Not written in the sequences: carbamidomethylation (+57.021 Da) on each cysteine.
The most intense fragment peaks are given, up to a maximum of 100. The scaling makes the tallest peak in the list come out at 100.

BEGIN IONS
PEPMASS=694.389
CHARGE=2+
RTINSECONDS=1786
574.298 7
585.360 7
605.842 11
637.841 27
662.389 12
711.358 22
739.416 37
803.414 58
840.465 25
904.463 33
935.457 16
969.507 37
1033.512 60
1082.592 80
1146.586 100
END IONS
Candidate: LKLETPM[Oxidation]AIAER
Confidence: 0.90
PTMs: oxidation on M7
Formula: C60H106N16O19S
Theoretical neutral mass: 1386.7541 Da
Explained intensity: 92%
Bond coverage: 5 of 11
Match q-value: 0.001
What each peak is: 803.414 y7; 904.463 y8 +T; 1033.512 y9 +E; 1146.586 y10 +L; 637.841 y11^2+ +K; 585.360 b5; 739.416 y7-64; 840.465 y8-64; 969.507 y9-64; 1082.592 y10-64; 605.842 y11-64^2+; 662.389 precursor-64^2+

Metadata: The biological material was derived from Arabidopsis thaliana. Sample conditions: strain: Col-0; time: 2.5 weeks growth; medium: soil, 16 hour photoperiod. Digest: trypsin. The data come from Q Exactive.